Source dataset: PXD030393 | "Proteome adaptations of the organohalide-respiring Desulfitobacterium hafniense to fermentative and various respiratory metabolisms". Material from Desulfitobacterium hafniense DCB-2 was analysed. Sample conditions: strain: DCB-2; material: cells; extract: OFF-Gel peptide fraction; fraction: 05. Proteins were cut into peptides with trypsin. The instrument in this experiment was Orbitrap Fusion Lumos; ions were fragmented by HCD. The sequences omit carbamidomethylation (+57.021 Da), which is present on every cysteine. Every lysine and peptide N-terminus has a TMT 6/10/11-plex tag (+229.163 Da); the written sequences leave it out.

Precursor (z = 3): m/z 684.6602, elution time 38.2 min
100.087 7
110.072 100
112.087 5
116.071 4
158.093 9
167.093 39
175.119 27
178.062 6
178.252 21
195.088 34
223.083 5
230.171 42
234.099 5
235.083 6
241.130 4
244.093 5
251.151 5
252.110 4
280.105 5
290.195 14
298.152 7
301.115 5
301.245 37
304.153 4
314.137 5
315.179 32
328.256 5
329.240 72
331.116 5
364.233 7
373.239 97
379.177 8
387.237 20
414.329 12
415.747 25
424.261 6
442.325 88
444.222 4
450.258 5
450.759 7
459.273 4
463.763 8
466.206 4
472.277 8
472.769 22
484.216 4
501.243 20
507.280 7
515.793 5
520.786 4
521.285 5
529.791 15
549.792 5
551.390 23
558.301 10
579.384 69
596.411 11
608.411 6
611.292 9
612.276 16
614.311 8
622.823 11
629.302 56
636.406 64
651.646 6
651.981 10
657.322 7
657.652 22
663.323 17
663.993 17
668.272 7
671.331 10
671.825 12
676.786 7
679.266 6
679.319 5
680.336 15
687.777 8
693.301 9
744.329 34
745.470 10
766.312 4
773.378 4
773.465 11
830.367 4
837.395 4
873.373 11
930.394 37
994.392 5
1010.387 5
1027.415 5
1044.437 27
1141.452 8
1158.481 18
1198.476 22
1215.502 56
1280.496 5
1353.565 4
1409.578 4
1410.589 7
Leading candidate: VIHGHGNNGEDQGEGM[Oxidation]R 99%
Modifications: oxidation on M16 | Elemental formula: C79[13C]4H131N28[15N]O30S | Theoretical neutral mass: 2050.9442 Da | Backbone bonds with an ion: 13 of 16 | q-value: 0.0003 | From protein: Lipid II isoglutaminyl synthase (glutamine-hydrolyzing) subunit GatD (gatD, B8G284) | Protein positions: 174-190 | Stretches of unproven order: Q12-E14, G15-M16
Annotated peaks: 175.119 -> y1 | 379.177 -> y3 | 693.301 -> y6 | 994.392 -> y9 | 329.240 -> b1 | 442.325 -> b2 | 579.384 -> b3 | 290.195 -> b3^2 | 636.406 -> b4 | 773.465 -> b5 | 387.237 -> b5^2 | 415.747 -> b6^2 | 472.769 -> b7^2 | 529.791 -> b8^2 | 558.301 -> b9^2 | 622.823 -> b10^2 | 680.336 -> b11^2 | 837.395 -> b14^2 | 158.093 -> y1-NH3 | 315.179 -> y3-CH4SO | 444.222 -> y4-CH4SO | 501.243 -> y5-CH4SO | 629.302 -> y6-CH4SO | 744.329 -> y7-CH4SO | 873.373 -> y8-CH4SO | 930.394 -> y9-CH4SO | 1044.437 -> y10-CH4SO | 1158.481 -> y11-CH4SO | 1215.502 -> y12-CH4SO | 1409.578 -> y14-CH4SO | 463.763 -> b7-H2O^2 | 520.786 -> b8-H2O^2 | 549.792 -> b9-NH3^2 | 614.311 -> b10-NH3^2 | 671.331 -> b11-H2O^2 | 671.825 -> b11-NH3^2 | 301.245 -> a1 | 414.329 -> a2 | 551.390 -> a3 | 608.411 -> a4 | 745.470 -> a5 | 663.323 -> parent-CH4SO^3 | 167.093 -> HG-CO internal | 195.088 -> HG internal | 244.093 -> DQ internal | 251.151 -> IH internal | 252.110 -> GHG internal | 301.115 -> NGE internal | 110.072 -> imm. H | 112.087 -> imm. R-NH3 | 230.171 -> intact tag | 521.285 -> b8-H2O^2 13C | 1410.589 -> y14-CH4SO 13C